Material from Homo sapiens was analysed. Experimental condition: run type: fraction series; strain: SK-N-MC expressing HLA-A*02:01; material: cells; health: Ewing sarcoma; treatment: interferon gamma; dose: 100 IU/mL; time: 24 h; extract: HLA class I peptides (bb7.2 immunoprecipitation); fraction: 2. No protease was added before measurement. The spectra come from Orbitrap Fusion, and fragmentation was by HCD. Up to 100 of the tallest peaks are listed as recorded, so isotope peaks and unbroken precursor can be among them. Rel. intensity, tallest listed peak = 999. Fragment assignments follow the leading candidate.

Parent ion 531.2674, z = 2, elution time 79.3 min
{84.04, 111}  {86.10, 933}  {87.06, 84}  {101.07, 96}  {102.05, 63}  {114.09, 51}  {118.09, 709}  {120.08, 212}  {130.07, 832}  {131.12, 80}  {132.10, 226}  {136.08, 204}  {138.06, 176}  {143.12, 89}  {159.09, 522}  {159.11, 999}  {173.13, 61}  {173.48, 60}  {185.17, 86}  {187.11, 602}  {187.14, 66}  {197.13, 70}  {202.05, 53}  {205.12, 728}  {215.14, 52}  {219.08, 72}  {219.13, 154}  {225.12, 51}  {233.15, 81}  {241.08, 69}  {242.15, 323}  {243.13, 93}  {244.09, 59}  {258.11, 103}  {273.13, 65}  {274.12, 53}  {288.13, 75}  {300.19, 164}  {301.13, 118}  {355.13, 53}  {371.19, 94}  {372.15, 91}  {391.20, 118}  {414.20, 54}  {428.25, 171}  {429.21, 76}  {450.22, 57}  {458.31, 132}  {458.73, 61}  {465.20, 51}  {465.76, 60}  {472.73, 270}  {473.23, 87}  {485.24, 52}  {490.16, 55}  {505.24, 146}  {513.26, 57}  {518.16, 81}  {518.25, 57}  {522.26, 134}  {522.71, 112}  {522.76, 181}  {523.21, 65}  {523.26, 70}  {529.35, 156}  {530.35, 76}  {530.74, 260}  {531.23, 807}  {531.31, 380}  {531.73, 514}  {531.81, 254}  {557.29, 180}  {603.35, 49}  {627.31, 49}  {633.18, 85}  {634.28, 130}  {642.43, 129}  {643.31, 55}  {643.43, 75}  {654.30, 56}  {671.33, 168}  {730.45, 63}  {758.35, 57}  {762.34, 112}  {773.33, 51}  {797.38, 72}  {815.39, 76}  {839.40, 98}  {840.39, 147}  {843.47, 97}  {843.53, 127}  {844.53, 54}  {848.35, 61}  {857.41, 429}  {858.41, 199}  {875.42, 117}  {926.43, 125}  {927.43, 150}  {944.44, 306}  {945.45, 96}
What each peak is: 118.09 [y1]; 205.12 [y2]; 391.20 [y3]; 505.24 [y4]; 634.28 [y5]; 762.34 [y6]; 875.42 [y7]; 187.11 [b2]; 300.19 [b3]; 428.25 [b4]; 557.29 [b5]; 671.33 [b6]; 857.41 [b7]; 944.44 [b8]; 839.40 [b7-H2O]; 840.39 [b7-NH3]; 926.43 [b8-H2O]; 927.43 [b8-NH3]; 159.11 [a2]; 522.26 [p-H2O++]; 522.76 [p-NH3++]; 242.15 [int. LQ]; 244.09 [int. EN]; 258.11 [int. QE]; 273.13 [int. NW-CO]; 274.12 [int. WS]; 301.13 [int. NW]; 371.19 [int. LQE]; 372.15 [int. QEN]; 485.24 [int. LQEN]; 84.04 [imm E-H2O]; 86.10 [imm L/I]; 87.06 [imm N]; 101.07 [imm Q]; 102.05 [imm E]; 159.09 [imm W]; 523.26 [p-NH3++ isotope]; 858.41 [b7 isotope]; 945.45 [b8 isotope]
Putative peptide: SVLQENWSV (99%)
PTMs: none | Calculated mass: 1060.5189 Da | Error: +1.2 ppm | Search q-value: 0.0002 | Measured neutral mass: 1060.520 Da